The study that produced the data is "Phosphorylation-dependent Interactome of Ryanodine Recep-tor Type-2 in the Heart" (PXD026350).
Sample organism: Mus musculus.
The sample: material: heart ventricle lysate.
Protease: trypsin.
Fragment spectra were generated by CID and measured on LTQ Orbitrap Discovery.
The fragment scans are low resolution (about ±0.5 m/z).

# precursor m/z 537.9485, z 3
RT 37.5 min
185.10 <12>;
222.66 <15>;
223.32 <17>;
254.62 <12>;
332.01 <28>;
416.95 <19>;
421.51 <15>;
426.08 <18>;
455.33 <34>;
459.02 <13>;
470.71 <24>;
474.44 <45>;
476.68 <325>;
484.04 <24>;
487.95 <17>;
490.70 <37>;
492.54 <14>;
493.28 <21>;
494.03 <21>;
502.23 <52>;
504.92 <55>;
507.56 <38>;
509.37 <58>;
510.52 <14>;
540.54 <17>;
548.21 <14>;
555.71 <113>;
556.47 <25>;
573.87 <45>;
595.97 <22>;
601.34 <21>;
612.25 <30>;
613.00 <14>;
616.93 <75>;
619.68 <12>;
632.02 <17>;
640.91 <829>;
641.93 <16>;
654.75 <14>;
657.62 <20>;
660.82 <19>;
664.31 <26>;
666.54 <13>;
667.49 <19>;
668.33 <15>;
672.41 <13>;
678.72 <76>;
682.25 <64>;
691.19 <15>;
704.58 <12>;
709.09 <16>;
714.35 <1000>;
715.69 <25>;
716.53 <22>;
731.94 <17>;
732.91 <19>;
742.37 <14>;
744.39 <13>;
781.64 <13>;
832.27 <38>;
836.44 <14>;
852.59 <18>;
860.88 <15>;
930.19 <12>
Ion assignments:
mz,ion
832.27,y7
555.71,y9(2+) +YN[Deamidated]
612.25,y10(2+) +L
640.91,y11(2+) +G
714.35,y12(2+) +M[Oxidation]
476.68,y12(3+)
332.01,b3 +ALM[Oxidation]
502.23,b5 +GL
Proposed peptide: ALM[Oxidation]GLYN[Deamidated]GQVLC[Carbamidomethyl]KK, probability 85%; ALM[Oxidation]GLYNGQ[Deamidated]VLC[Carbamidomethyl]KK, probability 5%
Elemental formula: C70H118N18O21S2
Monoisotopic mass: 1610.8160 Da
Mass error: +4.7 ppm
Intensity explained: 65%
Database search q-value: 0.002
Protein: Trifunctional enzyme subunit alpha, mitochondrial (Hadha, Q8BMS1)
Protein's organism: Mus musculus